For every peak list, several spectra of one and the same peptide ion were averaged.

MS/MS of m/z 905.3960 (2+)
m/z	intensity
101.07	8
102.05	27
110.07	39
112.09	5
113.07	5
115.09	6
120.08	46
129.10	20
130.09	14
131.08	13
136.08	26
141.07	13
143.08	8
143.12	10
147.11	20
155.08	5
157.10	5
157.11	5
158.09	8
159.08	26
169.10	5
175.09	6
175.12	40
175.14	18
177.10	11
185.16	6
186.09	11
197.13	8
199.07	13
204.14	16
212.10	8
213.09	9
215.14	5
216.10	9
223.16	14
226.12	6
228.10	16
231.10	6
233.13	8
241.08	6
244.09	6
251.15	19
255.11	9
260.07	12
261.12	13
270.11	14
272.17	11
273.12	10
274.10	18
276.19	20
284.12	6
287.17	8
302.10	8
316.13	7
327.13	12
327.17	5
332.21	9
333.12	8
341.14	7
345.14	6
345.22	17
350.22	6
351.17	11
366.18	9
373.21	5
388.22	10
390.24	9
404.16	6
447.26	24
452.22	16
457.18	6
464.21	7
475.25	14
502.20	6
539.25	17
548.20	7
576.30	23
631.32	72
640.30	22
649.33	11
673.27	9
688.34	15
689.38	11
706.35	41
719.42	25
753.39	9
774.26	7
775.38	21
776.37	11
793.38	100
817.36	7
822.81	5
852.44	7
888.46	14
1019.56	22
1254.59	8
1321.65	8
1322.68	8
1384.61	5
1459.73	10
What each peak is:
F immonium: 120.08
E immonium: 102.05
b2: 159.08
Y immonium: 136.08
y6-CH4SO: 576.30
y6: 640.30
y1-H2O: 129.10
y1: 147.11
int SEG: 274.10
y5: 539.25
y2: 204.14
y4: 452.22
y5-CH4SO: 475.25
y1-NH3: 130.09
b3-H2O: 270.11
a2: 131.08
b2-H2O: 141.07
b4-H2O: 327.13
y7-CH4SO: 689.38
y3: 351.17
y4-CH4SO: 388.22
y7: 753.39
y12-CH4SO: 1254.59
y3-CH4SO: 287.17
int GED: 302.10
y15-H2O^2: 817.36
b4: 345.14
Top candidate: ASEGFGEDTYLTSTM(ox)GK 99%
Calculated mass: 1808.7775 Da
Matched intensity: 31%
Protein match: Periplasmic beta-glucosidase (bglX, P33363)
Position in protein: 170-186
Organism: Escherichia coli

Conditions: Sample: Escherichia coli. The method of fragmentation was HCD.